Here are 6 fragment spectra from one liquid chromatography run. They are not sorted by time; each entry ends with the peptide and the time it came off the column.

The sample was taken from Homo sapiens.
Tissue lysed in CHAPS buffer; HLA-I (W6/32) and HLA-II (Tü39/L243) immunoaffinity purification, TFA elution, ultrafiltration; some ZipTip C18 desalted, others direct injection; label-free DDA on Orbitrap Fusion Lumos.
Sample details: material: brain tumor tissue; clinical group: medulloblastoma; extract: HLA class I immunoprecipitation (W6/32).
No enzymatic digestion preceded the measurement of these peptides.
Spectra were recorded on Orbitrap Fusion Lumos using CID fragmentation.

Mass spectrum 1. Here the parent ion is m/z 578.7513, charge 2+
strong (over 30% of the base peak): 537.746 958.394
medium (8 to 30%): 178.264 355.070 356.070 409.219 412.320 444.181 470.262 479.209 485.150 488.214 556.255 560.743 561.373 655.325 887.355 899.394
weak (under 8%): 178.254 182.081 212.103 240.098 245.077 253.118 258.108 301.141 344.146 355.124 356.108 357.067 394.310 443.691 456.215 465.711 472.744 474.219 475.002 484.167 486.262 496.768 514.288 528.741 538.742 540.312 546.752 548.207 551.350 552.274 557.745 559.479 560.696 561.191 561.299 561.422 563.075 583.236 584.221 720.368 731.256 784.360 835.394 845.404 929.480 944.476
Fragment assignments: 182.08 [y1+ +Y] | 253.12 [y2+ +A] | 409.22 [y3+ +R] | 556.26 [y4+ +M[Oxidation]] | 655.33 [y5+ +V] | 784.36 [y6+ +E] | 899.39 [y7+ +D] | 258.11 [b2+ +QE] | 488.21 [b8++] | 720.37 [y6-CH4SO+] | 835.39 [y7-CH4SO+] | 240.10 [b2-H2O+] | 355.12 [b3-H2O+] | 356.11 [b3-NH3+] | 484.17 [b4-H2O+] | 485.15 [b4-NH3+] | 583.24 [b5-H2O+] | 584.22 [b5-NH3+] | 731.26 [b6-NH3+] | 887.36 [b7-NH3+] | 443.69 [b7-H2O++] | 444.18 [b7-NH3++] | 958.39 [b8-NH3+] | 479.21 [b8-H2O++] | 546.75 [parent-CH4SO++] | 245.08 [int(ED)] | 344.15 [int(DEV)]
Possible identities:
1. QEDEVM[Oxidation]RAY (99%)
Eluted at 30.6 min

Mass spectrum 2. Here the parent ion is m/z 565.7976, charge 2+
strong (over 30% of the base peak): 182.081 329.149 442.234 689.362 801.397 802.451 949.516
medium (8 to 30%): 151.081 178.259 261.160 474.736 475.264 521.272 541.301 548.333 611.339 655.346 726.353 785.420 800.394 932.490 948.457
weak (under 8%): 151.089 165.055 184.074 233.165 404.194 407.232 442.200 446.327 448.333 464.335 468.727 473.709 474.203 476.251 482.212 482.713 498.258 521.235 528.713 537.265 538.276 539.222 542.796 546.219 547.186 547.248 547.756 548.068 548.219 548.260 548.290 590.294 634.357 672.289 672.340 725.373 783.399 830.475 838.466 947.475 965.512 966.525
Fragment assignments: 182.08 [y1+ +Y] | 329.15 [y2+ +F] | 442.23 [y3+ +L] | 541.30 [y4+ +V] | 655.35 [y5+ +N] | 783.40 [y6+ +Q] | 476.25 [b4+] | 590.29 [b5+ +N] | 689.36 [b6+ +V] | 802.45 [b7+ +L] | 949.52 [b8+ +F] | 672.34 [b6-NH3+] | 785.42 [b7-NH3+] | 932.49 [b8-NH3+] | 233.17 [int(LF-CO)] | 261.16 [int(LF)]
Possible identities:
1. ALYQNVLFY (99%)
Likely interfering peptide: TEAPVLNIQF, charge 2, m/z 566.31; its peaks: 407.23 [y3+] | 498.26 [b5+] | 521.27 [y4+] | 611.34 [b6+] | 634.36 [y5+] | 830.48 [y7+] | 838.47 [b8+] | 966.53 [b9+]
Eluted at 81.3 min

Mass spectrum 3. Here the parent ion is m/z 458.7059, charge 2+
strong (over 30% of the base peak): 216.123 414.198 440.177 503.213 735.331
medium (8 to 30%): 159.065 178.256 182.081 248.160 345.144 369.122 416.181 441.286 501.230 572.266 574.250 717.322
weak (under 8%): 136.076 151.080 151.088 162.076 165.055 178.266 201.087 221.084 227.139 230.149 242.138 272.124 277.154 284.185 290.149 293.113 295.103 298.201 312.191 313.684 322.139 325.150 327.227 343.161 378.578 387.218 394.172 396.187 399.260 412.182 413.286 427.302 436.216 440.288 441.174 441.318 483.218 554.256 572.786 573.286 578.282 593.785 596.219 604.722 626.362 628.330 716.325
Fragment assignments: 182.08 [y1+ +Y] | 345.14 [y2+ +Y] | 416.18 [y3+ +A] | 503.21 [y4+ +S] | 574.25 [y5+ +A] | 716.33 [y7+ +AA] | 201.09 [b2+ +AE] | 272.12 [b3+ +A] | 343.16 [b4+ +A] | 414.20 [b5+ +A] | 501.23 [b6+ +S] | 572.27 [b7+ +A] | 735.33 [b8+ +Y] | 325.15 [b4-H2O+] | 396.19 [b5-H2O+] | 483.22 [b6-H2O+] | 554.26 [b7-H2O+] | 717.32 [b8-H2O+] | 322.14 [int(SAY)] | 136.08 [Imm-Y]
Possible identities:
1. AEAAASAYY (99%)
Eluted at 40.0 min

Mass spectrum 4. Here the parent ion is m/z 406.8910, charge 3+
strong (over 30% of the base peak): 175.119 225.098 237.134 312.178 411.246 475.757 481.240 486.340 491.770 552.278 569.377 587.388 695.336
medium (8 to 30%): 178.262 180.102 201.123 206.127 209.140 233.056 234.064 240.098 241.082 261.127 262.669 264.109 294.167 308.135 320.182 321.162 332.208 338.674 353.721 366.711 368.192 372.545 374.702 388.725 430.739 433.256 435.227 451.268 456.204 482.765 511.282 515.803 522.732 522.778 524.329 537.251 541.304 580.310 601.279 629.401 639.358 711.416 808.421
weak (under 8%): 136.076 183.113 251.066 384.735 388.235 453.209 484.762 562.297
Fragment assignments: 175.12 [y1+ +R] | 312.18 [y2+ +H] | 411.25 [y3+ +V] | 206.13 [y3++] | 524.33 [y4+ +I] | 262.67 [y4++] | 639.36 [y5+ +D] | 320.18 [y5++] | 435.23 [y7++ +TE] | 491.77 [y8++ +L] | 541.30 [y9++ +V] | 237.13 [b2+ +HV] | 451.27 [b4+ +LT] | 580.31 [b5+ +E] | 695.34 [b6+ +D] | 808.42 [b7+ +I] | 522.78 [b9++ +VH] | 294.17 [y2-H2O+] | 482.77 [y8-H2O++] | 332.21 [b3-H2O+] | 433.26 [b4-H2O+] | 562.30 [b5-H2O+] | 209.14 [a2+]
Possible identities:
1. HVLTEDIVHR (99%)
Eluted at 31.6 min

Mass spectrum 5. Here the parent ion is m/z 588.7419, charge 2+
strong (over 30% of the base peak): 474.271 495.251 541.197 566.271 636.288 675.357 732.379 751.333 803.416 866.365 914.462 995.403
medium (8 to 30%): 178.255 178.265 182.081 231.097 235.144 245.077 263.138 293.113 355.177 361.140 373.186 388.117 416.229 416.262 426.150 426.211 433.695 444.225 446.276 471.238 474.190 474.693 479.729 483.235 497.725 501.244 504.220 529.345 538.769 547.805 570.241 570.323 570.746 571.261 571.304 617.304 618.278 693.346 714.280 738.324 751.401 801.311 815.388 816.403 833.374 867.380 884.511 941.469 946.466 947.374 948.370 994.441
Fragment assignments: 182.08 [y1+ +Y] | 426.15 [y3+ +DE] | 636.29 [y5+ +PI] | 541.20 [b4+] | 751.33 [b6+ +PI] | 866.37 [b7+ +D] | 995.40 [b8+ +E] | 293.11 [y2-H2O+] | 618.28 [y5-H2O+]
Possible identities:
1. YM[Oxidation]TEPIDEY (99%)
Likely interfering peptide: TEISELSHNF, charge 2, m/z 588.78; its peaks: 231.10 [b2+] | 504.22 [y4+] | 617.30 [y5+] | 833.37 [y7+] | 946.47 [y8+]
Eluted at 53.4 min

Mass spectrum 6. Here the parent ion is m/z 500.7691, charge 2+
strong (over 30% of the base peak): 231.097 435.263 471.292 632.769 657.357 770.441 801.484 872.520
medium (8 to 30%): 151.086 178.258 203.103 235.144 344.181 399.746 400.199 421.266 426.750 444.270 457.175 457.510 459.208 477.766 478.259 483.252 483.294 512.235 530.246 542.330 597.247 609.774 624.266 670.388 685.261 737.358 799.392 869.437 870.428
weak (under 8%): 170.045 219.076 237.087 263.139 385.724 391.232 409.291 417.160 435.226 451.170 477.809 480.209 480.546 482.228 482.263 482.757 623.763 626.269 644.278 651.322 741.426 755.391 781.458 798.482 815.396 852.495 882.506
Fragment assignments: 471.29 [y4+] | 542.33 [y5+ +A] | 657.36 [y6+ +D] | 770.44 [y7+ +I] | 385.72 [y7++] | 231.10 [b2+ +TE] | 344.18 [b3+ +I] | 459.21 [b4+ +D] | 530.25 [b5+ +A] | 755.39 [b7+ +PK] | 869.44 [b8+ +N] | 435.23 [b8++] | 512.24 [b5-H2O+] | 203.10 [a2+]
Possible identities:
1. TEIDAPKNL (99%)
Eluted at 39.8 min